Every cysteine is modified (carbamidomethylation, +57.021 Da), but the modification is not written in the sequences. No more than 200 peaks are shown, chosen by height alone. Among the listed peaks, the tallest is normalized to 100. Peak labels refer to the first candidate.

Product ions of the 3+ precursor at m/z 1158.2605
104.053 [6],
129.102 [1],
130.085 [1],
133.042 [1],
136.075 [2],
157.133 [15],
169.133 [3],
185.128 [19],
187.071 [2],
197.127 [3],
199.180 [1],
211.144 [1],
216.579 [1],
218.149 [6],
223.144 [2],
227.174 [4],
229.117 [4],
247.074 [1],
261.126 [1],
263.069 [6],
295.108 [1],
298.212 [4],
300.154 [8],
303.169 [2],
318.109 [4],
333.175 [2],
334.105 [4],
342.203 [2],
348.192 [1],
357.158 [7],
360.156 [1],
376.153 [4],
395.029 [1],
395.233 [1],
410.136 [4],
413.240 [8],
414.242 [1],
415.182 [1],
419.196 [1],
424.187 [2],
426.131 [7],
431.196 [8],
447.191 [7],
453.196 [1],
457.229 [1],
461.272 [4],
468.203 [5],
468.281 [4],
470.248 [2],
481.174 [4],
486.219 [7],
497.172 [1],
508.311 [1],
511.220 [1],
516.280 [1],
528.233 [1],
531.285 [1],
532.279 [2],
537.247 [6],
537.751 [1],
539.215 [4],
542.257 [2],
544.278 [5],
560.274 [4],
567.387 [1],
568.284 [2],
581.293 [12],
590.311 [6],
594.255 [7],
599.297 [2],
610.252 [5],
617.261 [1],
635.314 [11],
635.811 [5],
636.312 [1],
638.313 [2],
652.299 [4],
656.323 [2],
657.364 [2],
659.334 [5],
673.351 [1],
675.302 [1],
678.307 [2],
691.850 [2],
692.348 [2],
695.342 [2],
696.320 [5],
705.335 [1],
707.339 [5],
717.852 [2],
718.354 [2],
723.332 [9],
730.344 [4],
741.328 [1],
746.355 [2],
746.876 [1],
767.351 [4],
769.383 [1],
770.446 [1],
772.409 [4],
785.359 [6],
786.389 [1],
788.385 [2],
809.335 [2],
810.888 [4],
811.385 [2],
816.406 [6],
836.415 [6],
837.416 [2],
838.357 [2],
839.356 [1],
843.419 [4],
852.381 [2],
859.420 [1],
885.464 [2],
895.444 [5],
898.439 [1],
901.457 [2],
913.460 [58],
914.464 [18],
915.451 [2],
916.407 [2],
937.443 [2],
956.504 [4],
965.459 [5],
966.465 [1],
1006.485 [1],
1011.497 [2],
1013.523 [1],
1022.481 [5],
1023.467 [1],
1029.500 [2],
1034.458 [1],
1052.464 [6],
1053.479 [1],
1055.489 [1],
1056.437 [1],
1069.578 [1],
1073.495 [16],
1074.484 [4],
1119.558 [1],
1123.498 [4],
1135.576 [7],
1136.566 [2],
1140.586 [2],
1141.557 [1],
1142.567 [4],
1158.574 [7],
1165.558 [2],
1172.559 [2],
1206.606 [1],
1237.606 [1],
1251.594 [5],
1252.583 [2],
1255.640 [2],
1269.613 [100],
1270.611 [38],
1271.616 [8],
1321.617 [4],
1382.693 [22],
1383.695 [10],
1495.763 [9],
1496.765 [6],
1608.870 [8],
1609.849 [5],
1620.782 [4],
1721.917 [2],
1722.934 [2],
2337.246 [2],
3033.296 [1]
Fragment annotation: 104.053 Imm-M | 129.102 y1-H2O | 130.085 y1-NH3 | 133.042 Imm-C(cam) | 136.075 Imm-Y | 157.133 a2 | 169.133 internal PV-CO | 185.128 b2 | 187.071 internal EG | 197.127 internal PV | 199.180 internal LI-CO | 211.144 internal LP | 218.149 y2 | 227.174 internal LI | 229.117 internal ID | 263.069 internal DM[Oxidation] | 298.212 b3 | 300.154 internal IEG | 318.109 internal GEM | 333.175 y3 | 342.203 internal LID | 357.158 internal PVC | 376.153 internal IDM[Oxidation] | 395.233 b4-H2O | 413.240 b4 | 414.242 b4 M+1 | 415.182 internal DLGE | 424.187 internal M[Oxidation]YI | 426.131 internal DM[Oxidation]Y | 431.196 internal LGEM | 453.196 internal PPEE | 457.229 y8++ | 461.272 y4 | 532.279 a5 | 537.247 y9++ | 537.751 y9++ M+1 | 539.215 internal IDM[Oxidation]Y | 542.257 b5-H2O | 560.274 b5 | 581.293 internal PPEEK | 590.311 y5 | 635.314 y11++ | 635.811 y11++ M+1 | 636.312 y11++ M+2 | 659.334 b6-CH4SO | 691.850 y12++ | 692.348 y12++ M+1 | 695.342 a6 | 696.320 internal PPEEKD | 705.335 b6-H2O | 723.332 b6 | 816.406 y7 | 836.415 b7 | 837.416 b7 M+1 | 895.444 y8-H2O | 913.460 y8 | 914.464 y8 M+1 | 965.459 b8 | 966.465 b8 M+1 | 1011.497 y18-NH3++ | 1022.481 b9 | 1055.489 y9-H2O | 1073.495 y9 | 1135.576 b10 | 1172.559 y10 | 1206.606 b11 | 1251.594 y11-H2O | 1269.613 y11 | 1270.611 y11 M+1 | 1271.616 y11 M+2 | 1321.617 b12 | 1382.693 y12 | 1383.695 y12 M+1 | 1495.763 y13 | 1496.765 y13 M+1 | 1608.870 y14 | 1620.782 b15 | 1721.917 y15 | 1722.934 y15 M+1
First choice: ALIDM[Oxidation]YIEGIADLGEMILLLPVCPPEEKDAK - 99%
PTMs: oxidation on M5
Elemental formula: C155H254N34O49S3
Precursor error: +0.2 ppm
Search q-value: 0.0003
Protein's organism: Homo sapiens
Observed mass: 3471.760 Da

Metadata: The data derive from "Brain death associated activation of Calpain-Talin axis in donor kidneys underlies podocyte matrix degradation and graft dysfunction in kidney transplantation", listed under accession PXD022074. The analysed material came from Homo sapiens. Sample details: run type: fraction series; material: kidney cortex biopsy, pooled; fraction: gel slice 19. Digestion protease: trypsin. The experiment used Q Exactive HF as its mass spectrometer.